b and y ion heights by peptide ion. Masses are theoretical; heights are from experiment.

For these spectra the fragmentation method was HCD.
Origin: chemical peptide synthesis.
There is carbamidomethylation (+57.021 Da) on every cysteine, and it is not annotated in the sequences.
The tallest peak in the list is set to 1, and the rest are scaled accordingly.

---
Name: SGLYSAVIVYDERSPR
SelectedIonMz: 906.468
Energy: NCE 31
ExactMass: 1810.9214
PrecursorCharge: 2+
mz: [175.119,258.145,272.172,359.204,421.208,508.240,515.305,567.799,579.277,617.333,644.347,652.852,678.346,696.367,759.374,777.899,791.430,834.441,862.952,890.498,922.438,1021.506,1053.562,1134.590,1233.659,1391.728,1453.732,1540.764]
intensity: [0.087,0.237,0.146,0.138,0.069,0.034,0.304,0.090,0.200,0.031,1.000,0.070,0.341,0.099,0.094,0.214,0.228,0.076,0.024,0.163,0.130,0.124,0.061,0.152,0.065,0.058,0.074,0.027]
ion: ["y1+","b3+","y2+","y3+","b4+","b5+","y4+","y9++","b6+","y10++","y5+","y11++","b7+","y12++","y6+","y13++","b8+","y14++","y15++","b9+","y7+","y8+","b10+","y9+","y10+","y12+","b13+","b14+"]

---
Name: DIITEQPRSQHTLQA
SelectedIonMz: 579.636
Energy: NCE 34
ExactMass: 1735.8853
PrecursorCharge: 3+
mz: [218.114,229.118,331.198,342.202,432.245,443.250,519.278,569.304,572.293,583.307,647.829,697.363,698.352,754.894,760.397,811.436,940.496,1037.549]
intensity: [0.426,1.000,0.118,0.125,0.037,0.052,0.153,0.107,0.058,0.130,0.190,0.063,0.655,0.646,0.047,0.094,0.176,0.173]
ion: ["y2+","b2+","y3+","b3+","y4+","b4+","y9++","y5+","b5+","y10++","y11++","y6+","y12++","y13++","b13++","y14++","y8+","y9+"]

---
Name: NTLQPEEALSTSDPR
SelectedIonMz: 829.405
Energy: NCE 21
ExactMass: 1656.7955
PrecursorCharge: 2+
mz: [175.119,216.098,272.172,329.182,387.199,388.201,457.241,474.231,554.293,575.278,601.288,662.310,665.318,683.336,721.860,772.384,775.394,812.378,846.432,883.416,975.474,996.500,1083.532,1104.517,1184.579,1201.570,1271.611,1329.628,1386.638,1442.712]
intensity: [0.006,0.237,0.342,0.224,0.021,0.002,0.459,0.019,0.007,0.040,0.079,0.100,0.095,0.009,0.063,0.014,0.045,0.028,0.046,0.017,0.025,0.037,0.012,0.018,0.010,1.000,0.005,0.126,0.063,0.020]
ion: ["y1+","b2+","y2+","b3+","y3+","y7++","b4+","y4+","b5+","y5+","y11++","y6+","y12++","b6+","y13++","y14++","y7+","b7+","y8+","b8+","y9+","b9+","b10+","y10+","b11+","y11+","b12+","y12+","b13+","y13+"]

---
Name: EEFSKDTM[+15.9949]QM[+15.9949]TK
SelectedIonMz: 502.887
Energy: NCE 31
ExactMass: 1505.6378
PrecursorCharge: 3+
mz: [147.113,248.160,259.092,335.649,395.196,507.733,523.254,551.249,621.288,624.784,670.290,771.338,886.365,1014.459]
intensity: [0.208,0.072,0.155,0.066,0.105,0.332,0.187,1.000,0.049,0.957,0.104,0.055,0.225,0.051]
ion: ["y1+","y2+","b2+","y5++","y3+","y8++","y4+","y9++","b5+","y10++","y5+","y6+","y7+","y8+"]

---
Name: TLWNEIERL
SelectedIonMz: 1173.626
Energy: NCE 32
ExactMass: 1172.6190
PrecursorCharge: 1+
mz: [215.139,288.203,401.218,417.246,515.261,530.330,644.304,659.372,757.388,1042.532]
intensity: [0.215,1.000,0.124,0.288,0.178,0.473,0.785,0.120,0.195,0.583]
ion: ["b2+","y2+","b3+","y3+","b4+","y4+","b5+","y5+","b6+","b8+"]

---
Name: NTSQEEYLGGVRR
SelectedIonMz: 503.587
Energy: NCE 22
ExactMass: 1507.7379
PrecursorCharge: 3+
mz: [175.119,216.098,272.669,303.130,329.211,410.743,431.188,475.264,539.786,544.331,560.231,603.815,647.331,697.855]
intensity: [0.008,0.200,0.008,0.007,0.005,0.020,0.003,0.054,0.149,0.002,0.005,0.190,1.000,0.088]
ion: ["y1+","b2+","y5++","b3+","y6++","y7++","b4+","y8++","y9++","y5+","b5+","y10++","y11++","y12++"]

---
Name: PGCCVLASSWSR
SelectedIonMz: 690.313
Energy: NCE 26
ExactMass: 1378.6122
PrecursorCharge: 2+
mz: [155.081,175.119,262.151,315.112,448.230,475.143,535.262,574.211,613.276,622.294,641.787,687.295,693.331,758.332,806.416,845.364,905.484,932.396,1065.515,1205.508,1225.545,1282.567]
intensity: [0.084,0.058,0.078,0.345,0.081,0.233,0.207,0.355,0.209,0.517,0.032,0.305,0.804,0.194,1.000,0.066,0.371,0.017,0.411,0.010,0.100,0.263]
ion: ["b2+","y1+","y2+","b3+","y3+","b4+","y4+","b5+","y10++","y5+","y11++","b6+","y6+","b7+","y7+","b8+","y8+","b9+","y9+","b11+","y10+","y11+"]

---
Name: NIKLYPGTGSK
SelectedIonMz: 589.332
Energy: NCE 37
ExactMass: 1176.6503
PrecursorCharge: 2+
mz: [147.113,228.134,234.145,273.648,291.166,355.179,356.229,392.214,449.235,469.313,475.769,516.280,532.311,546.288,632.377,709.352,822.436,944.520,950.531,1063.615]
intensity: [0.055,0.103,0.051,0.003,0.090,0.004,0.023,0.070,0.075,0.100,0.104,0.002,0.009,1.000,0.032,0.331,0.191,0.002,0.171,0.002]
ion: ["y1+","b2+","y2+","y6++","y3+","y7++","b3+","y4+","y5+","b4+","y9++","b10++","y10++","y6+","b5+","y7+","y8+","b9+","y9+","y10+"]

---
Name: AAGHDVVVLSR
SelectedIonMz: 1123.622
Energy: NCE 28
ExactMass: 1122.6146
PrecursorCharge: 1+
mz: [175.119,262.151,375.235,452.189,474.303,551.257,573.372,650.326,672.440,749.394,787.467,862.478,949.510,981.548,1052.585]
intensity: [0.136,0.037,0.054,0.118,0.042,0.300,0.073,0.433,1.000,0.364,0.097,0.317,0.187,0.082,0.033]
ion: ["y1+","y2+","y3+","b5+","y4+","b6+","y5+","b7+","y6+","b8+","y7+","b9+","b10+","y9+","y10+"]

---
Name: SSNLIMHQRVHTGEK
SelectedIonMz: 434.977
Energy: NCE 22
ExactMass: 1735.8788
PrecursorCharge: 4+
mz: [147.113,175.071,289.114,364.528,402.198,408.208,413.730,434.225,435.228,445.903,477.759,483.598,521.612,546.289,550.623,611.809,668.351,724.893]
intensity: [0.031,0.143,0.010,0.014,0.029,0.035,0.008,0.107,1.000,0.148,0.039,0.185,0.770,0.090,0.393,0.160,0.227,0.036]
ion: ["y1+","b2+","b3+","y9+++","b4+","y10+++","y7++","y4+","b11+++","y11+++","y8++","y12+++","y13+++","y9++","y14+++","y10++","y11++","y12++"]

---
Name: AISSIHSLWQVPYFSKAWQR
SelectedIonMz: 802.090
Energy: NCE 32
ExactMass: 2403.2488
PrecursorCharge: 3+
mz: [175.119,185.128,272.160,303.178,344.698,359.193,388.214,461.748,489.257,498.269,543.280,560.294,562.298,591.806,609.336,611.833,641.341,660.359,688.389,696.367,705.370,775.421,798.410,809.452,854.952,898.468,922.489,958.507,966.997,995.531,1085.553,1110.571,1123.589,1182.605,1222.658,1281.674,1409.732]
intensity: [0.065,0.150,0.032,0.030,0.007,0.042,0.035,0.071,0.078,0.056,0.050,0.151,0.118,0.580,0.075,0.037,0.060,0.009,0.087,0.081,0.008,0.211,0.039,0.159,0.013,0.043,0.283,0.029,0.107,0.178,0.124,0.079,0.283,1.000,0.172,0.074,0.010]
ion: ["y1+","b2+","b3+","y2+","y5++","b4+","y6++","y7++","y3+","b9++","y8++","y4+","b10++","y9++","b6+","b11++","y10++","b12++","y5+","b7+","y11++","y6+","y12++","b8+","y13++","y14++","y7+","b17++","y15++","b9+","y8+","y18++","b10+","y9+","b11+","y10+","y11+"]

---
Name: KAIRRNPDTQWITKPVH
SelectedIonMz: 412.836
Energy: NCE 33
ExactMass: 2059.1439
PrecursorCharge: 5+
mz: [156.077,176.603,200.139,240.650,255.145,279.512,291.174,317.854,336.859,347.716,351.537,352.198,370.238,394.223,418.764,440.756,456.249,476.278,480.293,504.785,526.802,555.309,570.325,581.341,583.317,590.831,683.871,694.425,740.413,790.936,880.504]
intensity: [1.000,0.038,0.005,0.010,0.109,0.003,0.025,0.008,0.005,0.016,0.038,0.514,0.004,0.015,0.008,0.014,0.004,0.064,0.062,0.029,0.231,0.014,0.005,0.105,0.040,0.128,0.032,0.013,0.004,0.007,0.007]
ion: ["y1+","y3++","b2+","y4++","y2+","b7+++","y5++","b8+++","y8+++","y6++","b9+++","y3+","b6++","b10+++","b7++","y7++","b11+++","b8++","y4+","y8++","b9++","y9++","b14+++","y5+","y14+++","b10++","b11++","y6+","b12++","b13++","y7+"]

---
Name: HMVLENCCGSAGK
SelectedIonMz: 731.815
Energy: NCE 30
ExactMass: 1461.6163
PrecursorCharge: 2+
mz: [147.113,204.134,269.107,275.171,362.203,368.175,419.225,481.259,579.255,610.302,739.286,853.329,884.375,982.372,1095.456,1101.427,1188.459,1194.524,1259.497,1316.518,1325.565]
intensity: [0.069,0.223,1.000,0.136,0.087,0.365,0.118,0.139,0.091,0.097,0.132,0.316,0.061,0.329,0.629,0.038,0.032,0.885,0.060,0.070,0.376]
ion: ["y1+","y2+","b2+","y3+","y4+","b3+","y5+","b4+","y6+","b5+","y7+","y8+","b7+","y9+","y10+","b9+","b10+","y11+","b11+","b12+","y12+"]